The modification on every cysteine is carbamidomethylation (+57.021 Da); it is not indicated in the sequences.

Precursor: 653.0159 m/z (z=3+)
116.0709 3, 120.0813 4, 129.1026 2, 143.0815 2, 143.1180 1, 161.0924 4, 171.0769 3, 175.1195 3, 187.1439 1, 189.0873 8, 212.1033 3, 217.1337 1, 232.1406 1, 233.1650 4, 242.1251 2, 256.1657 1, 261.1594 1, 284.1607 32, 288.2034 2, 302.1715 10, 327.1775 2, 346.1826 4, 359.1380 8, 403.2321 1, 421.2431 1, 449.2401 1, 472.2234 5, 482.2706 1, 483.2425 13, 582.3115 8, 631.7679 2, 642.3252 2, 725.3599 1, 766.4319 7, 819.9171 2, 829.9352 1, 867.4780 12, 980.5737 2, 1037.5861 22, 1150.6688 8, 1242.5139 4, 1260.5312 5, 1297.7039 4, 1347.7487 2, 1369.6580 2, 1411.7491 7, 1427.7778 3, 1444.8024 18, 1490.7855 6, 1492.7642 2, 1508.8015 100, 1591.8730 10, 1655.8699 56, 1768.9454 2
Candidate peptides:
* STIFPNM(+15.99)IGLTIAVHNGR [almost certain, 99%]
Mods: oxidation on M7
Theoretical neutral mass: 1956.0251 Da
Precursor mass error: +0.4 ppm
Share of listed intensity explained: 91%
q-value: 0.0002
Protein: Small ribosomal subunit protein uS19 (rpsS, P0A7U5)
Neutral mass: 1956.026 Da
Annotation:
m/z 120.0813: imm. F
m/z 161.0924: a(2)
m/z 171.0769: b(2)-H2O
m/z 175.1195: y(1)
m/z 189.0873: b(2)
m/z 212.1033: internal PN
m/z 232.1406: y(2)
m/z 233.1650: internal IF-CO
m/z 242.1251: y(4)^2+
m/z 261.1594: internal IF
m/z 284.1607: b(3)-H2O
m/z 302.1715: b(3)
m/z 327.1775: y(6)^2+
m/z 346.1826: y(3)
m/z 359.1380: internal PNM(+15.99)
m/z 421.2431: a(4)
m/z 449.2401: b(4)
m/z 472.2234: internal PNM(+15.99)I
m/z 482.2706: y(9)-NH3^2+
m/z 483.2425: y(4)
m/z 582.3115: y(5)
m/z 642.3252: b(6)-H2O
m/z 766.4319: y(7)
m/z 867.4780: y(8)
m/z 980.5737: y(9)
m/z 1037.5861: y(10)
m/z 1150.6688: y(11)
m/z 1297.7039: y(12)
m/z 1347.7487: y(13)-CH4SO
m/z 1411.7491: y(13)
m/z 1444.8024: y(14)-CH4SO
m/z 1490.7855: y(14)-H2O
m/z 1508.8015: y(14)
m/z 1591.8730: y(15)-CH4SO
m/z 1655.8699: y(15)
m/z 1768.9454: y(16)

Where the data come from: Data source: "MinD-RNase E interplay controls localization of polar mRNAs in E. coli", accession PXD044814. Sample organism: Escherichia coli. The sample: strain: chi1488 (minicell-producing); material: minicells (cell poles); extract: anti-GFP pull-down of MS2-GFP-bound RNA, on-bead tryptic digest. The protease here was trypsin. Instrument | Q Exactive Plus. Note that fragments of known charge are reported as if singly charged.